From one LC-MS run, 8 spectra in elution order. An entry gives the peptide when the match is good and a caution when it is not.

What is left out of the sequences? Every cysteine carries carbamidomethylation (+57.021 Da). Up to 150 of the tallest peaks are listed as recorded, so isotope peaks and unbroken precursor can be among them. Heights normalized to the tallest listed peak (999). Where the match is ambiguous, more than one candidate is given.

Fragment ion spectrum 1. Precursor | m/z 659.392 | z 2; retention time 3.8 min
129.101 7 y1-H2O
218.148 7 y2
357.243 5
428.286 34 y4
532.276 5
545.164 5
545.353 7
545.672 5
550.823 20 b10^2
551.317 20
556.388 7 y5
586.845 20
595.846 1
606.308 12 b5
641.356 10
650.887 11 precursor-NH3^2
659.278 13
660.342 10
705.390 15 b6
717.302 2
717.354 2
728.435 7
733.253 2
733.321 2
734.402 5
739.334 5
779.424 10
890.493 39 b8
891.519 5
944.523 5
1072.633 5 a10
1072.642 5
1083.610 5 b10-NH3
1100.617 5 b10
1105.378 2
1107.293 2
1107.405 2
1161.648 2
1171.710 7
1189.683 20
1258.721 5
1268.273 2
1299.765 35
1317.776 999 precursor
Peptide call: RSPHQVGKPIAK
Confidence: 0.90
Modified residues: none

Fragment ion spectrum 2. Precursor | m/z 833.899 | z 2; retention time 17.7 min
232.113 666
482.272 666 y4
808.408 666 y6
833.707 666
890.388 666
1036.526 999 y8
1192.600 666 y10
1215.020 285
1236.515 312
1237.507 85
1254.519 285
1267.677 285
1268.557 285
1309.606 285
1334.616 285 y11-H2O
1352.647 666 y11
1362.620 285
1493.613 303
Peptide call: NTVCGVDLYYPHTK
Confidence: 0.90
Modified residues: only the fixed ones

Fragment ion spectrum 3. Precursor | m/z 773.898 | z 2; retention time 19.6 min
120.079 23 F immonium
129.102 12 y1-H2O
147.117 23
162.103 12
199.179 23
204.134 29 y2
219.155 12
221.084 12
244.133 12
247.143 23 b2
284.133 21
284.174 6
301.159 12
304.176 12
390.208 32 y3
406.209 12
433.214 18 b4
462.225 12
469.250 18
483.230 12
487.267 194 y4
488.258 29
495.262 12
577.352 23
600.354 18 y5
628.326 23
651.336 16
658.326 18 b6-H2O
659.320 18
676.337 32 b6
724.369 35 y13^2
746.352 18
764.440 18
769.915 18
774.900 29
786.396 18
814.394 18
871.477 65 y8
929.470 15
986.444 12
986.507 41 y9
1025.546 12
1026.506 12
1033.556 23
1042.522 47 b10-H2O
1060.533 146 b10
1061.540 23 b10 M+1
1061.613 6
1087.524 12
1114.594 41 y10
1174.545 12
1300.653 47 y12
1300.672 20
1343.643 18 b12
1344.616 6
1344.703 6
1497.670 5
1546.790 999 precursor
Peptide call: VFGEKDPSSIPWGK
Confidence: 0.99
Modified residues: none

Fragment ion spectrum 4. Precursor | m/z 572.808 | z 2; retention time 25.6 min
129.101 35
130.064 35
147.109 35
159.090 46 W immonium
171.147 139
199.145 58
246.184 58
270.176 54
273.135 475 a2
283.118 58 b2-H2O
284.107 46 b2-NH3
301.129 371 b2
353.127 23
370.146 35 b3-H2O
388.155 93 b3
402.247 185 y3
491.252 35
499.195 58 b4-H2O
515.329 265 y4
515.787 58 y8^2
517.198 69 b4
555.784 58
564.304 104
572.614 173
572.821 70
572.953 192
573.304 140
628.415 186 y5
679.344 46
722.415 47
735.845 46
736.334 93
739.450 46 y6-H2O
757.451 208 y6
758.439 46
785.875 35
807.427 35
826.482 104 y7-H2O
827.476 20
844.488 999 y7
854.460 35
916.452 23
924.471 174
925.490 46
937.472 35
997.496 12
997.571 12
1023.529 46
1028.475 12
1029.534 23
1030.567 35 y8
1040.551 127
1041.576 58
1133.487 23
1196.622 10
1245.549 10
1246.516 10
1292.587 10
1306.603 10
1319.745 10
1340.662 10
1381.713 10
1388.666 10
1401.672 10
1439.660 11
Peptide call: NWSEIILNR
Confidence: 0.99
Modified residues: none

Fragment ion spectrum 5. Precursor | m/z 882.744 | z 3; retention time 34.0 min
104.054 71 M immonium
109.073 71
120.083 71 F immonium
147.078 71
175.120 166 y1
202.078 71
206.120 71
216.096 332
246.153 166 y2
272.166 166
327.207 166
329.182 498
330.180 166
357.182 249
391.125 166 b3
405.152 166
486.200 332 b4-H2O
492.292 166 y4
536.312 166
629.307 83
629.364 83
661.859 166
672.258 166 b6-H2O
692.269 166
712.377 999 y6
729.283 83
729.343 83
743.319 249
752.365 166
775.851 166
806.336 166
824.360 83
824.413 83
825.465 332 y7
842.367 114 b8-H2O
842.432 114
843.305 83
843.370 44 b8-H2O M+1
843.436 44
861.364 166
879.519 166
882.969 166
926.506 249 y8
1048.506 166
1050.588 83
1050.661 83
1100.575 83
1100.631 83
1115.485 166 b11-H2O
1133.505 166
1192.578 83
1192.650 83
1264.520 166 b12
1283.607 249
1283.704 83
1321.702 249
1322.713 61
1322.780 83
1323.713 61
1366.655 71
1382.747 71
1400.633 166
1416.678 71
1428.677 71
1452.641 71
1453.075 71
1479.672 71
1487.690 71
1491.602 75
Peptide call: ECTIGEAVESGMVDNQTLGYFVAR
Confidence: 0.90
Modified residues: only the fixed ones

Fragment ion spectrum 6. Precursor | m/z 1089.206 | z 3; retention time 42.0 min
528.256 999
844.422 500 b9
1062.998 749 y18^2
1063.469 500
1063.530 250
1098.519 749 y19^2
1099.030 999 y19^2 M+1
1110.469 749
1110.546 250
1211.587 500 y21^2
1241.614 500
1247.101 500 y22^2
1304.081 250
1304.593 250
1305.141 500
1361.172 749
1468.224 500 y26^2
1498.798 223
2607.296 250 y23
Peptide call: SGVSSQINALLAPIRAEFDADPEFQDFEAK
Confidence: 0.60
Other candidates: something unlisted 0.40

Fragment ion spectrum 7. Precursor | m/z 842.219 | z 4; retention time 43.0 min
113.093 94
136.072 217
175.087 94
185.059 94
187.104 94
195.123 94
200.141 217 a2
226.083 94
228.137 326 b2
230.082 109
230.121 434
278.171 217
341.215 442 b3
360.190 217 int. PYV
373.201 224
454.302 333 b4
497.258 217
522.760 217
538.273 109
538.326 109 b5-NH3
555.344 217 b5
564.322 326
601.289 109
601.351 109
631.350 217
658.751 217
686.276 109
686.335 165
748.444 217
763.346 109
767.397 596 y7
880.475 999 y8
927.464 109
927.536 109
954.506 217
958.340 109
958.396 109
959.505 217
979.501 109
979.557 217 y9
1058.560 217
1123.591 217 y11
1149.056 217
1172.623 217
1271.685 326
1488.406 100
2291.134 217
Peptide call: NILITSALPYVNNVPHLGNIVGSVLSADIYAK
Confidence: 0.90
Modified residues: none

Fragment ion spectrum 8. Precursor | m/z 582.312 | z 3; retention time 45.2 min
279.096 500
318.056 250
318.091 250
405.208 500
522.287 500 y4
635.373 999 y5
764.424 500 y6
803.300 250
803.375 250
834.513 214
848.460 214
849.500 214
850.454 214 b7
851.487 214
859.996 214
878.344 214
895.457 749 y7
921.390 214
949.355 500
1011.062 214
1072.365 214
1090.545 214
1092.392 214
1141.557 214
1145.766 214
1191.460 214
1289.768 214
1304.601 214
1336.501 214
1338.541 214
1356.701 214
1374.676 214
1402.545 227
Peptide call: VVEYLFVMELDFLK
Confidence: 0.90
Modified residues: none

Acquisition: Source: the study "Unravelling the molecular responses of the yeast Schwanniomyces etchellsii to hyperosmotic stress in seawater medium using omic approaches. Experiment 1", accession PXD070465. The sample: organism: Schwanniomyces etchellsii; strain: CECT 11406; material: yeast cells. The proteins had been digested by trypsin. Data were collected on TripleTOF 6600+.